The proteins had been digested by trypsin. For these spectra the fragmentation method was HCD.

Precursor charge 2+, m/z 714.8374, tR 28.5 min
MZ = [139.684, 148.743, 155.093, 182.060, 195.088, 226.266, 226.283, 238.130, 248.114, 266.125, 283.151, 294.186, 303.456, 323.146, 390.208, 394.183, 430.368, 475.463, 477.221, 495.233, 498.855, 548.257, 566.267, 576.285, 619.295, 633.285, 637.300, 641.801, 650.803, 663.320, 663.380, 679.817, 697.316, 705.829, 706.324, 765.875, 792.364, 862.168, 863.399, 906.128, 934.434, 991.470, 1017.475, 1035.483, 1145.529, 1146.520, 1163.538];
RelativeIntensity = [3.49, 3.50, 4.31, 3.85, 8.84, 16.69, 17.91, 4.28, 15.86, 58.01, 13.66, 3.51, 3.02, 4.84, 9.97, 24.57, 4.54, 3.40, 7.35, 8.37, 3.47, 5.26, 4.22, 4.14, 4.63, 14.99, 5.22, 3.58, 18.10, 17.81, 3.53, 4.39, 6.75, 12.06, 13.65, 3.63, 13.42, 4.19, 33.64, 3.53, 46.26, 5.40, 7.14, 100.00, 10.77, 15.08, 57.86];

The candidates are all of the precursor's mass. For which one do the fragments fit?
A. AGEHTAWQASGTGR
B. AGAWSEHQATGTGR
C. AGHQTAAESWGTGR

(C)
b and y ions matched: 2 for A, 2 for B and 14 for C.

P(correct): 0.99
Annotated peaks: 195.088 = internal GH | 238.130 = a3 | 248.114 = b3-18 | 266.125 = b3 | 323.146 = internal GHQ | 390.208 = y4 | 394.183 = b4 | 477.221 = b5-18 | 495.233 = b5 | 548.257 = b6-18 | 566.267 = b6 | 576.285 = y5 | 619.295 = b7-18 | 637.300 = b7 | 641.801 = y12-18(2+) | 650.803 = y12(2+) | 663.320 = y6 | 705.829 = p-18(2+) | 706.324 = p-17(2+) | 792.364 = y7 | 863.399 = y8 | 934.434 = y9 | 1017.475 = y10-18 | 1035.483 = y10 | 1145.529 = y11-18 | 1146.520 = y11-17 | 1163.538 = y11